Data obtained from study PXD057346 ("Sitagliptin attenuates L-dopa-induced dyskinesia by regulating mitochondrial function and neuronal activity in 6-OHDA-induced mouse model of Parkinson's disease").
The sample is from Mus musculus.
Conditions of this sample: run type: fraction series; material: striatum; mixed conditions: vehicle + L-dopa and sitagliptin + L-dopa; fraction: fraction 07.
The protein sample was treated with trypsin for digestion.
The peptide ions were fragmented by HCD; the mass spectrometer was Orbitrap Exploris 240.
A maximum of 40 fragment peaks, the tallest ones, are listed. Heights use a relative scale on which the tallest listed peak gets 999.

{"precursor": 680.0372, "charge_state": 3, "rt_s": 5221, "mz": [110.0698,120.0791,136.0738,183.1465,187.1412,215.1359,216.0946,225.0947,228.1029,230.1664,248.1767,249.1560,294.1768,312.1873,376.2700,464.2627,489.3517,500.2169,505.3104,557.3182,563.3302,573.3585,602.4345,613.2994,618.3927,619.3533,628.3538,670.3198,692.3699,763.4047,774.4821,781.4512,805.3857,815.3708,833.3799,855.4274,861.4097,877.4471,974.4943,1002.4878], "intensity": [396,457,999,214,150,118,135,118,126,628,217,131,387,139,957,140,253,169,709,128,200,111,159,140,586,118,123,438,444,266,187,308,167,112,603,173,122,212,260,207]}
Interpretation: HSQFIGYPITLYLEK(+229.16) - confident
Precursor error: -11.8 ppm; Share of listed intensity explained: 67%; From protein: Heat shock protein HSP 90-beta (Hsp90ab1, P11499); Location: 205-219; Taxon: Mus musculus; Precursor neutral mass: 2037.090 Da
Peak identities:
mz,ion
136.0738,immonium Y
376.2700,y1
505.3104,y2
230.1664,cleaved tag
833.3799,b7
618.3927,y3
120.0791,immonium F
670.3198,b6
110.0698,immonium H
294.1768,internal PIT-H2O
781.4512,y4
500.2169,b4
805.3857,a7
187.1412,internal IT-CO
613.2994,b5
312.1873,internal PIT
216.0946,internal SQ
215.1359,internal IT
225.0947,b2
815.3708,b7-H2O